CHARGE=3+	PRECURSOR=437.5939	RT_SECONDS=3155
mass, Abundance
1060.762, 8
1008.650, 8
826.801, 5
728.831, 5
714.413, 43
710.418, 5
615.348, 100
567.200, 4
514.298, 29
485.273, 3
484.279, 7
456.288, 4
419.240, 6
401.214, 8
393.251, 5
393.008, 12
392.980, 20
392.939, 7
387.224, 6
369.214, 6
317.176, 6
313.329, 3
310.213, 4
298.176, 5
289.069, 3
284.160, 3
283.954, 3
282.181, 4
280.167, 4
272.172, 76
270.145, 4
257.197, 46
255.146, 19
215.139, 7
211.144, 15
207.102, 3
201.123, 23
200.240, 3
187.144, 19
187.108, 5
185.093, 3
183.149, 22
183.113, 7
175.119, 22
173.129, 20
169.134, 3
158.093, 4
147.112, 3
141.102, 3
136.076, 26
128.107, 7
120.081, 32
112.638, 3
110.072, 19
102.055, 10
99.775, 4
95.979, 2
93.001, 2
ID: VTVSPIVTLEPR (near certain)
Modified residues: none
Chemical formula: C59H103N15O18
Share of listed intensity explained: 64%
Bond coverage: 9 of 11
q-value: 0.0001
Precursor neutral mass: 1309.760 Da
Order not fixed by the main ion series: V1-T2, V3-S4
Annotation:
- 175.119: y1 +R
- 272.172: y2 +P
- 401.214: y3 +E
- 514.298: y4 +L
- 615.348: y5 +T
- 714.413: y6 +V
- 201.123: b2 +VT
- 387.224: b4 +VS
- 484.279: b5 +P
- 158.093: y1-NH3
- 255.146: y2-NH3
- 183.113: b2-H2O
- 282.181: b3-H2O
- 369.214: b4-H2O
- 173.129: a2
- 183.149: internal-PI-CO
- 185.093: internal-SP
- 187.108: internal-VS
- 187.144: internal-TL-CO
- 211.144: internal-PI
- 215.139: internal-TL
- 280.167: internal-SPI-H2O
- 284.160: internal-VSP
- 298.176: internal-SPI
- 310.213: internal-PIV
- 102.055: immonium E

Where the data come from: Organism(s): Schistosoma mansoni. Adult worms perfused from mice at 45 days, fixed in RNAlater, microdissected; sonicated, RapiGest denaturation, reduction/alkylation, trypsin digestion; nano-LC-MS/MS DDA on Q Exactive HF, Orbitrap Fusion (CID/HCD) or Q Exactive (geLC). The sample: material: esophageal fragment; time: adult, 45 days after mouse infection. The digestion used trypsin.